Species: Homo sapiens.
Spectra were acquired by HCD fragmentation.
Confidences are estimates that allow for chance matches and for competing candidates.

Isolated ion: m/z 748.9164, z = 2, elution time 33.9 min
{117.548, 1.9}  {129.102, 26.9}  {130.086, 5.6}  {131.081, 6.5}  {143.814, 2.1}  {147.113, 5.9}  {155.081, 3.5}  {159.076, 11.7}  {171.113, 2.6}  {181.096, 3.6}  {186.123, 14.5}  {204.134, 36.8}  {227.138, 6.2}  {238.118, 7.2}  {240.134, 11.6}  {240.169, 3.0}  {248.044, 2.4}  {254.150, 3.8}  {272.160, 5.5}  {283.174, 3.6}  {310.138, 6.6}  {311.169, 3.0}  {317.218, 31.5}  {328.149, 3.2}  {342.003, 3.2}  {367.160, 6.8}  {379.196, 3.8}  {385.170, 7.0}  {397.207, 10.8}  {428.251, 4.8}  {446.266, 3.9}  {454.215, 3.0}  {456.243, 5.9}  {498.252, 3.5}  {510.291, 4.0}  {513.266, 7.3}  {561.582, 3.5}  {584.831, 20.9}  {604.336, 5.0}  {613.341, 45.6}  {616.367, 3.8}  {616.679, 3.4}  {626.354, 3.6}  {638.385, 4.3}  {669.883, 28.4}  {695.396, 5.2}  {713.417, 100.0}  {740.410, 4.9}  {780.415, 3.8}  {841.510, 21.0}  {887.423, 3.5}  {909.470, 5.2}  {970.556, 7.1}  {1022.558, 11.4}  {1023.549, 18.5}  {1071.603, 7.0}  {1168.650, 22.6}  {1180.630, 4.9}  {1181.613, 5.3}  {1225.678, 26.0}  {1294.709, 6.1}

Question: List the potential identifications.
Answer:
1. SALGPTEKPGIEIGK [99%]

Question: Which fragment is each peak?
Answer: 147.113 [y1], 204.134 [y2], 317.218 [y3], 616.367 [y6], 713.417 [y7], 841.510 [y8], 970.556 [y9], 1071.603 [y10], 1168.650 [y11], 584.831 [y11^2+], 1225.678 [y12], 613.341 [y12^2+], 669.883 [y13^2+], 159.076 [b2], 272.160 [b3], 129.102 [y1-18], 130.086 [y1-17], 186.123 [y2-18], 428.251 [y4-18], 604.336 [y12-18^2+], 254.150 [b3-18], 311.169 [b4-18], 131.081 [a2], 740.410 [p-17^2+], 155.081 [int(GP)], 171.113 [int(LG)], 283.174 [int(KPG)], 310.138 [int(PTE-18)], 328.149 [int(PTE)], 385.170 [int(GPTE)], 397.207 [int(PGIE)], 456.243 [int(PTEK)], 510.291 [int(PGIEI)]

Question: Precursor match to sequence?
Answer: Calculation gives m/z 748.9196, hence an error of -4.2 ppm.

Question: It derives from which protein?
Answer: Apoptosis-stimulating of p53 protein 1 (PPP1R13B, Q96KQ4), residues 432 to 446.

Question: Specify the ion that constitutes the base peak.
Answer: Ion: y7. m/z: 713.417. Corresponds to the last 7 residues (PGIEIGK), charge 1+.